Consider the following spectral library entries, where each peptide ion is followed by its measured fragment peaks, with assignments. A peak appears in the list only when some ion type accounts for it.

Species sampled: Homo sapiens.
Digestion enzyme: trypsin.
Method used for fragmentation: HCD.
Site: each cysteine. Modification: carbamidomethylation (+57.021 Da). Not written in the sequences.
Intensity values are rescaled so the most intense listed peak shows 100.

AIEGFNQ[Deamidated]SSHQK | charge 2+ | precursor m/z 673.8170
1162.504 [65] (y10)
1144.502 [20] (y10-H2O)
1033.471 [54] (y9)
976.450 [14] (y8)
829.374 [39] (y7)
812.358 [7] (y7-NH3)
715.339 [16] (y6)
697.320 [8] (y6-H2O)
638.297 [6] (y11++)
586.296 [26] (y5)
572.755 [16] (y10-H2O++)
517.235 [7] (y9++)
499.261 [15] (y4)
412.227 [18] (y3)
314.172 [4] (b3)
275.170 [6] (y2)
266.122 [4] (internal-HQ)
258.145 [9] (y2-NH3)
257.160 [4] (y2-H2O)
244.092 [3] (internal-NQ[Deamidated])
185.128 [47] (b2)
157.133 [100] (a2)
147.113 [9] (y1)
130.086 [17] (y1-NH3)
129.102 [15] (y1-H2O)
120.081 [21] (F immonium)
Match probability: 98%

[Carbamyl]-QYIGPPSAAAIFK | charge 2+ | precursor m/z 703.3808
1071.621 [19] (y11)
958.535 [100] (y10)
901.514 [61] (y9)
804.460 [12] (y8)
495.253 [5] (internal-PPSAAA)
478.301 [4] (y4)
451.261 [16] (y9++)
448.220 [8] (b3)
431.231 [31] (internal-YIGP)
335.135 [79] (b2)
307.142 [8] (a2)
294.180 [11] (y2)
172.071 [82] (b1)
147.113 [10] (y1)
144.077 [15] (a1)
Match probability: 99%

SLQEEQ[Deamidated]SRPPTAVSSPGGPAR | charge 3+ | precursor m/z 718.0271
1193.624 [21] (y13)
976.473 [61] (y19++)
967.969 [40] (y19-NH3++)
967.474 [10] (y19-H2O++)
959.446 [30] (b8)
912.449 [100] (y18++)
903.942 [24] (y18-NH3++)
903.447 [16] (y18-H2O++)
847.927 [74] (y17++)
838.921 [10] (y17-H2O++)
783.407 [47] (y16++)
728.371 [44] (y8)
675.367 [11] (y14++)
641.335 [20] (y7)
597.316 [22] (y13++)
554.308 [40] (y6)
329.182 [7] (b3)
277.655 [18] (y6++)
258.107 [8] (internal-QE)
201.123 [24] (b2)
175.119 [8] (y1)
173.128 [53] (a2)
Match probability: 99%

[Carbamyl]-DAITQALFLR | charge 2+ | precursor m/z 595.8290
961.582 [8] (y8)
848.498 [100] (y7)
831.476 [4] (y7-NH3)
747.451 [28] (y6)
730.425 [4] (y6-NH3)
643.303 [6] (b6)
619.393 [28] (y5)
572.266 [2] (b5)
548.356 [15] (y4)
444.208 [6] (b4)
435.271 [16] (y3)
426.197 [4] (b4-H2O)
418.244 [3] (y3-NH3)
414.234 [2] (internal-AITQ)
343.160 [10] (b3)
315.166 [7] (a3)
301.151 [6] (internal-TQA)
288.203 [7] (y2)
286.177 [2] (internal-AIT)
271.174 [2] (y2-NH3)
268.164 [1] (internal-AIT-H2O)
261.159 [2] (internal-LF)
233.164 [2] (internal-LF-CO)
230.077 [31] (b2)
215.139 [4] (internal-IT)
202.082 [3] (a2)
187.144 [2] (internal-IT-CO)
185.128 [2] (internal-AI)
175.119 [11] (y1)
159.040 [5] (b1)
158.092 [2] (y1-NH3)
157.134 [3] (internal-AI-CO)
Match probability: 99%